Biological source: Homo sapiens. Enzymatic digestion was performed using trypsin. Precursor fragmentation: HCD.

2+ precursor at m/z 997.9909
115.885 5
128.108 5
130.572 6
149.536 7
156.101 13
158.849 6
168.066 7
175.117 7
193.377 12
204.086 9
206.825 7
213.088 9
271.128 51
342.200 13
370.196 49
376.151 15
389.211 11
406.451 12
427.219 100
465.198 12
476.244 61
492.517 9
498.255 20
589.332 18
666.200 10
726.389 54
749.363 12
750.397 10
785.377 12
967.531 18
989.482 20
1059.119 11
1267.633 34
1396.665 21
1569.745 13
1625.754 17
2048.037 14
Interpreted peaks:
427.219	b4
476.244	y4
726.389	y6
271.128	b2
370.196	b3
1267.633	y11
1396.665	y12
498.255	b5
989.482	p-NH3²⁺
967.531	y8
589.332	y5
156.101	b1
342.200	a3
785.377	b8
749.363	y13²⁺
389.211	y3
128.108	a1
Ranked matches:
  (ac)-LDVGATEGQDLQHISNQK	99%
Modified residues: acetylation on the N-terminus; Elemental formula: C83H135N25O32; Monoisotopic mass: 1993.9705 Da; Error: -1.6 ppm; Bond coverage: 13 of 17; From protein: Aspartate-rich protein 1 (DRICH1, Q6PGQ1); Protein's organism: Homo sapiens; Precursor neutral mass: 1993.967 Da